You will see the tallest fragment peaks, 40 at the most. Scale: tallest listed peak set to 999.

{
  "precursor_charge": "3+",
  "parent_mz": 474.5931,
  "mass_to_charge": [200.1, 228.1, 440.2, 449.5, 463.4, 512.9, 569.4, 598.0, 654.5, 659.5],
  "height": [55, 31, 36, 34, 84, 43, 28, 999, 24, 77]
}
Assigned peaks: 512.9 is y9²⁺, 569.4 is y10²⁺, 598.0 is y11²⁺, 654.5 is y12²⁺, 228.1 is b2, 200.1 is a2
Putative peptide: NLGLGTLSDFEKK (90%)
Modifications: none; Calculated mass: 1420.7562 Da; Share of listed intensity explained: 84%; Bonds covered: 4 of 12; Species: Bemisia tabaci; Measured neutral mass: 1420.757 Da

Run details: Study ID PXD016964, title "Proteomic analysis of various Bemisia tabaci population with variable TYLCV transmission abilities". The sample derives from Bemisia tabaci. Sample conditions: material: whole adult insects; medium: cotton seedlings. The sample was digested using trypsin. Tandem mass spectra were obtained on LTQ Orbitrap Velos. The fragment scans are low resolution (about ±0.5 m/z).